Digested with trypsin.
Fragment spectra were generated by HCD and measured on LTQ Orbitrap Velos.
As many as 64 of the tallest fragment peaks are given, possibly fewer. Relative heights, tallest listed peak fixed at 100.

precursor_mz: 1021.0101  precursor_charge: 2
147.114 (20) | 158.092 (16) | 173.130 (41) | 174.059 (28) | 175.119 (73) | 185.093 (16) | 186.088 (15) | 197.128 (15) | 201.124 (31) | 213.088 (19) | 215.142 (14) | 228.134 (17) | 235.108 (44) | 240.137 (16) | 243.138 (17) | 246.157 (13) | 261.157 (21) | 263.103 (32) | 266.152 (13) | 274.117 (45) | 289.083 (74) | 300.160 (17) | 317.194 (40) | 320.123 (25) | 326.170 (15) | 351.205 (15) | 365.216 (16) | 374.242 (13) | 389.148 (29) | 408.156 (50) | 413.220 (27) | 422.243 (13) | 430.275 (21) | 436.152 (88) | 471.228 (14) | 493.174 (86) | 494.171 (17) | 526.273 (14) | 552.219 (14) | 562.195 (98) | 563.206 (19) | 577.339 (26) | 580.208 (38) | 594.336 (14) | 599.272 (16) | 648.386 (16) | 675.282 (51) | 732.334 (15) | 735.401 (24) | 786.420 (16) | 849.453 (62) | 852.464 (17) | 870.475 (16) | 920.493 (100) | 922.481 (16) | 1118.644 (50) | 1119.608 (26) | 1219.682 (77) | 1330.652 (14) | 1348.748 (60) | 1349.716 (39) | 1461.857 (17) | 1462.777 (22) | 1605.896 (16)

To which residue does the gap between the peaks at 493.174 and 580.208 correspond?
A residue mass of 87.032, that of serine (S), matches the observed gap of 87.034.

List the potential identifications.
[Acetyl]-MDFGSLETVVANSAFIAAR
Confidence: confident
Also possible: none

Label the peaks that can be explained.
158.092 (y1-NH3); 173.130 (SL-CO internal); 174.059 (b1); 175.119 (y1); 186.088 (AN internal); 201.124 (SL internal); 235.108 (DF-CO internal); 246.157 (y2); 261.157 (FI internal); 263.103 (DF internal); 289.083 (b2); 317.194 (y3); 320.123 (DFG internal); 408.156 (a3); 430.275 (y4); 436.152 (b3); 493.174 (b4); 562.195 (b5-H2O); 577.339 (y5); 580.208 (b5); 648.386 (y6); 675.282 (b6-H2O); 735.401 (y7); 849.453 (y8); 920.493 (y9); 1118.644 (y11); 1219.682 (y12); 1348.748 (y13)